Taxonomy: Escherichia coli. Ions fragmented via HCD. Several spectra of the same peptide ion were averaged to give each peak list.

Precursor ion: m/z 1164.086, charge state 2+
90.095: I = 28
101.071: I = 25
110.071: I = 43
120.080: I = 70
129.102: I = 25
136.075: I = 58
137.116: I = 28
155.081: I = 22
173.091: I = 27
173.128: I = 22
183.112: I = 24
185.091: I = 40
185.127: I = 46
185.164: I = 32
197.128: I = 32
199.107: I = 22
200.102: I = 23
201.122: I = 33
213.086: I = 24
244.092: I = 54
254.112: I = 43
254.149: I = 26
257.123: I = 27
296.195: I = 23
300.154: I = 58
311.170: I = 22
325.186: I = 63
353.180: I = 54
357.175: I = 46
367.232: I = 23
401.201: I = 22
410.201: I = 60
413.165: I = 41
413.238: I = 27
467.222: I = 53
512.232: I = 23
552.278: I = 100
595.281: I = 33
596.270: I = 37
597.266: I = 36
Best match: SPSVPSVLVETSFITNPEEER[+10.0083]
Certainty: possible
Marked peaks: immonium F 120.080, b(4)-18 353.180, y(1) 185.127, b(3)-18 254.112, b(2) 185.091